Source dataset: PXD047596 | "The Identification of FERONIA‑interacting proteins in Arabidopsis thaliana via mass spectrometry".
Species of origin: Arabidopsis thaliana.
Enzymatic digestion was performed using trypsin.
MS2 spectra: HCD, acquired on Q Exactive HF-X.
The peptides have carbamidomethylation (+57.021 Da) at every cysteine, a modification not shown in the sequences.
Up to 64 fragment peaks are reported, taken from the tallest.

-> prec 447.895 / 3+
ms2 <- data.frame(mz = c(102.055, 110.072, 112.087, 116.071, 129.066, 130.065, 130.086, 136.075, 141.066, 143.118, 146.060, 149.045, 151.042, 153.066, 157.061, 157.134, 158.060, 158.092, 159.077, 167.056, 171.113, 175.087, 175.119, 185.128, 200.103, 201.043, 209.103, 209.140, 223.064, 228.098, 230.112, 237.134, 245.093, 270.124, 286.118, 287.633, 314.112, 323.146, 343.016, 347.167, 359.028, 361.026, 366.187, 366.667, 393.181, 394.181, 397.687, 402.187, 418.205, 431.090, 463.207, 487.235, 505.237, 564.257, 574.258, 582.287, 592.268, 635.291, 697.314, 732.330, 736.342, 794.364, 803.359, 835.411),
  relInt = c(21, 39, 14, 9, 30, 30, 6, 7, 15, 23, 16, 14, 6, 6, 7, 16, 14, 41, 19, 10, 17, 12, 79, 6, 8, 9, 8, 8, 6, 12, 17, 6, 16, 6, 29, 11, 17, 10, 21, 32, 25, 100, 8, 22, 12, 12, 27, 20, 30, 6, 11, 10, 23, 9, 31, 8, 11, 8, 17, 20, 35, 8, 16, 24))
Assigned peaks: 175.119 y(1), 463.207 y(4), 564.257 y(5), 635.291 y(6), 736.342 y(7), 835.411 y(8), 418.205 y(8)++, 185.128 b(2), 158.092 y(1)-NH3, 157.134 a(2), 323.146 int. NAH, 394.181 int. ANAH, 110.072 Imm-H, 112.087 Imm-R-NH3
Putative peptide: LANAHVTATCGAR [99%]
Modifications: only the fixed ones; Formula: C54H92N20O18S; Backbone bonds with an ion: 7 of 12; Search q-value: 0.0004; Stretches of unproven order: L1-A2, N3-H5, C10-A12